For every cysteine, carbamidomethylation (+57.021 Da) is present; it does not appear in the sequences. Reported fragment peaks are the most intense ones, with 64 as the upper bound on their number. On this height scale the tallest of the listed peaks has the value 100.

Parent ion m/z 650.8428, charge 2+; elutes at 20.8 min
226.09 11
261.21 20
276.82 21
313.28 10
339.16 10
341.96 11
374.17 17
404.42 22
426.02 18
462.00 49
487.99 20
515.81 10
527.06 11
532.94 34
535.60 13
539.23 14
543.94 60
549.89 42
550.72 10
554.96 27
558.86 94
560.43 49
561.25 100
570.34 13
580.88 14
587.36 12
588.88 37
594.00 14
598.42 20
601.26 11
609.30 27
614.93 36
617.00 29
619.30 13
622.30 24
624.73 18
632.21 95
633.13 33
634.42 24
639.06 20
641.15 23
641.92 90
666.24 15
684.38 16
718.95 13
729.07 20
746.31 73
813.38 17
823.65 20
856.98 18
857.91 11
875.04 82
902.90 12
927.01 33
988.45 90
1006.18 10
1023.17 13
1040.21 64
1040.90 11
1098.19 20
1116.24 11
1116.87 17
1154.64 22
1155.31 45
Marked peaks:
| m/z | ion |
|---|---|
| 487.99 | y4+ |
| 617.00 | y5+ |
| 746.31 | y6+ |
| 875.04 | y7+ |
| 988.45 | y8+ |
| 1116.24 | y9+ |
| 558.86 | y9++ |
| 594.00 | y10++ |
| 426.02 | b4+ |
| 554.96 | b5+ |
| 927.01 | b8+ |
| 1040.21 | b9+ |
| 729.07 | y6-NH3+ |
| 1023.17 | b9-NH3+ |
| 641.92 | parent-H2O++ |
Top hit: LAQLEEENLNK [very high, 99%]
Theoretical neutral mass: 1299.6670 Da
Precursor error: +3.1 ppm
Intensity explained: 36%
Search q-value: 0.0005
From protein: Magnesium transport protein CorA (corA, A0A2T5I9L8)
Protein positions: 158-168
Species: Trichococcus patagoniensis

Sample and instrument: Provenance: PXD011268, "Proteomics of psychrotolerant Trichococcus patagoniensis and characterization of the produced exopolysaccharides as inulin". In terms of species, the sample is from Trichococcus patagoniensis. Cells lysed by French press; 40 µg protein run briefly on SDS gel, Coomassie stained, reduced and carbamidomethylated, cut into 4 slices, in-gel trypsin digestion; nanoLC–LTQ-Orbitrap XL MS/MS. Conditions of this sample: strain: DSM 18806T; material: cells; treatment: growth at 30 °C; extract: French press lysate, in-gel tryptic digest; fraction: gel slice c. Digestion of the proteins employed trypsin. Fragmentation | CID. Fragment masses are of low resolution, good to about 0.5 m/z.